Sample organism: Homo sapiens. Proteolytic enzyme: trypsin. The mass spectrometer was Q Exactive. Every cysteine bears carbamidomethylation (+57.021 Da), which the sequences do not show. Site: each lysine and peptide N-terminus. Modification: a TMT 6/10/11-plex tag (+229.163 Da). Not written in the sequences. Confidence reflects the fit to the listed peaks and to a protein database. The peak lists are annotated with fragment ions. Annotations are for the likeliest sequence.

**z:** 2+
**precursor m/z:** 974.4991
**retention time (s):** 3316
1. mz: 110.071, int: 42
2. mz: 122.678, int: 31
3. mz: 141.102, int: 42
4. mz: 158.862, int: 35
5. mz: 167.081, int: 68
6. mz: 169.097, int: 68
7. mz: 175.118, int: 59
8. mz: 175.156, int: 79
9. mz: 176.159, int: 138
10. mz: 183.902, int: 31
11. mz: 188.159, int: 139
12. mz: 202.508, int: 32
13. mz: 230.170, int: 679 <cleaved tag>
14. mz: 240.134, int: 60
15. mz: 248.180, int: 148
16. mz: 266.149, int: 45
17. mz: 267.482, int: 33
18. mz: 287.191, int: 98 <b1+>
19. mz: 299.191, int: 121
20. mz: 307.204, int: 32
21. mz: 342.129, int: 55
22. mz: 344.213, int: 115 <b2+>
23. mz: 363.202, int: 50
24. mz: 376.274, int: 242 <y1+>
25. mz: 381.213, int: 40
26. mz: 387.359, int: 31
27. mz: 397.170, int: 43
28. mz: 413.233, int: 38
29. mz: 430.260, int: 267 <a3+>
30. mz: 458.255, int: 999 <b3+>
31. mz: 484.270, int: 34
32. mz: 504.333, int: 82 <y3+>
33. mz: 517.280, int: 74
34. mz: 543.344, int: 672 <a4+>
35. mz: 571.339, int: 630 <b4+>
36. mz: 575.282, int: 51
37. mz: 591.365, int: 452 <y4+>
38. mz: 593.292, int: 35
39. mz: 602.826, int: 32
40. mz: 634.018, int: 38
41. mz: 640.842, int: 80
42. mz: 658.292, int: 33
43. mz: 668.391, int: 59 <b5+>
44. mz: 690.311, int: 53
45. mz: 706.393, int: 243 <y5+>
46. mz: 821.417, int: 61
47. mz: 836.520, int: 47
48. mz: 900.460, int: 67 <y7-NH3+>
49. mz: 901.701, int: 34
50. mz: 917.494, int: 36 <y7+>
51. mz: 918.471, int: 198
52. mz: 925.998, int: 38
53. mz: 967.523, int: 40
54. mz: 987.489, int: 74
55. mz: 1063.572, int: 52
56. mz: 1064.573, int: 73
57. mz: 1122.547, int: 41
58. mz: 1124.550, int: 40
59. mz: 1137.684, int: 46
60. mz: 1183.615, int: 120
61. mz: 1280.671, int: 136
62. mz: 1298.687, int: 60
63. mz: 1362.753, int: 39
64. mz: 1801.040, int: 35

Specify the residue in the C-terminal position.
The residue is lysine (K).

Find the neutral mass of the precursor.
1946.984 Da. Working: subtract the proton mass 1.00728 from the m/z, then multiply by 2.

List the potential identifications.
GGNLPPVS[+79.9663]PNDSGAK
Probability: 0.99